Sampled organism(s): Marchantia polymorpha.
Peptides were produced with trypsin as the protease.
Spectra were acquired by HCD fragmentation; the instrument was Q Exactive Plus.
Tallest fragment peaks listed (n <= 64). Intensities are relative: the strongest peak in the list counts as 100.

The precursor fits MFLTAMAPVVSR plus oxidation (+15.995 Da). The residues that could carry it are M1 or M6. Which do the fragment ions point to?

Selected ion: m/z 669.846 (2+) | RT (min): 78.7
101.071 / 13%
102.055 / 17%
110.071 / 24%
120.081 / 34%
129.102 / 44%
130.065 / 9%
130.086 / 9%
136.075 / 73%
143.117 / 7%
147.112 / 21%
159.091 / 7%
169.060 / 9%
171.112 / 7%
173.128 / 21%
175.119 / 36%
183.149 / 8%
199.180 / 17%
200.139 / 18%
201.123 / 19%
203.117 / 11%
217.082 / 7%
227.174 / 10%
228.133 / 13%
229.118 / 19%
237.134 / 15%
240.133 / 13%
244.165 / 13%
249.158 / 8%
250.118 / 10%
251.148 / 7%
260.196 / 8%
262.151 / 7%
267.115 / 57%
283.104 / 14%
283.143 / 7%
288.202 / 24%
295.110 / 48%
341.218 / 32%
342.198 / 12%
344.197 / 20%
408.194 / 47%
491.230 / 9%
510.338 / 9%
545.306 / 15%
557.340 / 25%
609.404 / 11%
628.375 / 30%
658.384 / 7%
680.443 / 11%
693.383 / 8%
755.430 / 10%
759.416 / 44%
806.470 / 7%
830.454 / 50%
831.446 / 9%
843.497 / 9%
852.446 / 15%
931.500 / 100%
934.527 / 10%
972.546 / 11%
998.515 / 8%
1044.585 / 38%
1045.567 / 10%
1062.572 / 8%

M1 is the site: M[+15.9949]FLTAMAPVVSR. M1, not M6, is consistent with b2 at 295.110, y8 at 830.454 and y9 at 931.500.

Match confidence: 90%
Fragment matches: y1 = 175.119 | y2 = 262.151 | y5 = 557.340 | y6 = 628.375 | y7 = 759.416 | y8 = 830.454 | y9 = 931.500 | y10 = 1044.585 | b2 = 295.110 | b3 = 408.194 | b3-CH4SO = 344.197 | b4-H2O = 491.230 | a2 = 267.115 | immonium F = 120.081